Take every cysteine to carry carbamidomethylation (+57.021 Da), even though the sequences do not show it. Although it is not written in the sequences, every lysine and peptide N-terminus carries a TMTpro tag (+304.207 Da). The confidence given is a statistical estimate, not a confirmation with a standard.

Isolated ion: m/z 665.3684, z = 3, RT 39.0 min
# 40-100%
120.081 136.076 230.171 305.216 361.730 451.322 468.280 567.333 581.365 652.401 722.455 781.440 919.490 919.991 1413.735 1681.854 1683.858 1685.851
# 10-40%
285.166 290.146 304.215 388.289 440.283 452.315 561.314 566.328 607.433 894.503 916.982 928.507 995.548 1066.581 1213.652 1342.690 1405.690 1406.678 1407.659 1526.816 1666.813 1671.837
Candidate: YIMQAMDVMRK - probable
Modifications: only the fixed ones
Formula: C75[13C]14H150N18[15N]4O22S3
Calculated mass: 1993.0808 Da
Cleavages seen: 4 of 10
Source protein: Phosphatidylinositol 3,4,5-trisphosphate-dependent Rac exchanger 2 protein (Prex2, Q3LAC4)
Precursor neutral mass: 1993.083 Da
Peak identities:
- 136.076: imm. Y
- 304.215: y2++
- 305.216: intact tag
- 440.283: a1
- 451.322: y1
- 468.280: b1
- 581.365: b2
- 1066.581: y6-NH3
- 1413.735: y9
- 1526.816: y10

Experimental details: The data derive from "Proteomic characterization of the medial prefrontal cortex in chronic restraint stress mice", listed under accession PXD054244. Organism: Mus musculus. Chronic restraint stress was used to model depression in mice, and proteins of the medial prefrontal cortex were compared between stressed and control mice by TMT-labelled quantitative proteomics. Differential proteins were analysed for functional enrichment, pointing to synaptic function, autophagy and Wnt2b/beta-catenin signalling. Recorded for this sample: material: medial prefrontal cortex. Digestion was done with trypsin. Tandem mass spectra were obtained on Orbitrap Fusion Lumos.